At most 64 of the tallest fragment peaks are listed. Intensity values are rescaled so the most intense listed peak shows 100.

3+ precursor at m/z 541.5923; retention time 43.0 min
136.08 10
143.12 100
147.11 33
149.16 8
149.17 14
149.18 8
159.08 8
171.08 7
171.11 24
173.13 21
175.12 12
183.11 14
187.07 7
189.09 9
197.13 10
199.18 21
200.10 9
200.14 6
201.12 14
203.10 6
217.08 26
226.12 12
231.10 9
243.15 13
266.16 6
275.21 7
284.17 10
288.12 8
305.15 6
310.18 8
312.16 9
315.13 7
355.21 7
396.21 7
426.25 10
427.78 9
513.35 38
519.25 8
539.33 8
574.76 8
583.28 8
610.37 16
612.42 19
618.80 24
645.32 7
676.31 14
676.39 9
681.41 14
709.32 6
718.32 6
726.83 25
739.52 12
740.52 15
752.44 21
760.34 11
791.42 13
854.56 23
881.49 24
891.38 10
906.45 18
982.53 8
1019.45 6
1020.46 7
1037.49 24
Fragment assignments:
ion	m/z
y1 +K	147.11
y2 +K	275.21
y5 +RMN	676.39
y6 +D	791.42
y6^2+	396.21
y7 +D	906.45
y8 +M	1037.49
y8^2+	519.25
y9^2+ +Q	583.28
y10^2+ +A	618.80
y11^2+ +D	676.31
y12^2+ +T	726.83
b2 +GL	171.11
y8-NH3	1020.46
y9-NH3^2+	574.76
y12-NH3^2+	718.32
a2	143.12
TDA internal	288.12
DAQ internal	315.13
Interpretation: GLTDAQMDDRMNKK, 99%
Intensity explained: 39%
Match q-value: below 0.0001
Protein match: Acetate kinase (ackA, Q8RED7)
Location: 258-271
Neutral mass: 1621.755 Da
Stretches of unproven order: G1-L2, R10-N12
Likely also present: VTEAAALAAHK [z=2] - b2 201.12, y2 284.17, y3 355.21, y4 426.25, y5 539.33, y6 610.37, y7 681.41, y8 752.44, y9 881.49, y10 982.53

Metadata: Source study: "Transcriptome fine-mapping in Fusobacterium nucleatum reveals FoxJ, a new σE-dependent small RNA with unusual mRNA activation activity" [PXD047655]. The biological material was derived from Fusobacterium nucleatum subsp. nucleatum ATCC 23726. The sample: strain: ATCC 23726; material: cells; genome: NZ_CP028109.1. The enzyme used for digestion was trypsin. Run on Orbitrap Fusion, fragmented with HCD.